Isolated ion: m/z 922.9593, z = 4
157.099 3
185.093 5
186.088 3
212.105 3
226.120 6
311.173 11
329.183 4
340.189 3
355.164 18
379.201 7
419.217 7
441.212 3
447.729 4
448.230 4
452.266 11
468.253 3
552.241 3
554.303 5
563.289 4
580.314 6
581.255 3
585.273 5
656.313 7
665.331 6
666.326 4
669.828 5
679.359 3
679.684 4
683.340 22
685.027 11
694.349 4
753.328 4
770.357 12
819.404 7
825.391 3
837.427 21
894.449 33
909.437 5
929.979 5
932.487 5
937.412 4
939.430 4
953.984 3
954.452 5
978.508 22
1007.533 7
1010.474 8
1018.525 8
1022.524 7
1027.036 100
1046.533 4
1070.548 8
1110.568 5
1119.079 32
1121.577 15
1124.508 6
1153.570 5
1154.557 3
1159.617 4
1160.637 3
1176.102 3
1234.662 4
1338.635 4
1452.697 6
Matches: {"ISQPQEPELMNANPSPPPSPSQQINLGPSSNPHAK": "99%"}
PTMs: none
Theoretical neutral mass: 3687.7951 Da
Error: +3.5 ppm
Backbone bonds with an ion: 18 of 34
Observed mass: 3687.808 Da
Fragment annotation: 157.099 is int PS-CO, 185.093 is int PS, 186.088 is int NA, 212.105 is int NP, 226.120 is int QP, 311.173 is b3-H2O, 329.183 is b3, 340.189 is int PEL, 355.164 is int PQE, 379.201 is int PSPP, 419.217 is y8++, 441.212 is int SQPQ, 447.729 is y9++, 448.230 is y9++ 13C, 452.266 is y4, 554.303 is b5, 563.289 is int PSPPPS, 585.273 is int PELMN, 656.313 is int PELMNA, 665.331 is b6-H2O, 683.340 is b6, 685.027 is y20+++, 694.349 is int PQEPEL, 837.427 is y8, 894.449 is y9, 909.437 is b8, 929.979 is y18++, 978.508 is y19++, 1007.533 is y10, 1018.525 is y20-NH3++, 1022.524 is b9, 1027.036 is y20++, 1070.548 is y21++, 1110.568 is y22-NH3++, 1119.079 is y22++, 1121.577 is y11, 1153.570 is b10, 1176.102 is y23++, 1234.662 is y12, 1338.635 is b12, 1452.697 is b13

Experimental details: Taxonomy: Homo sapiens. The digest was prepared with trypsin. For these spectra the fragmentation method was HCD.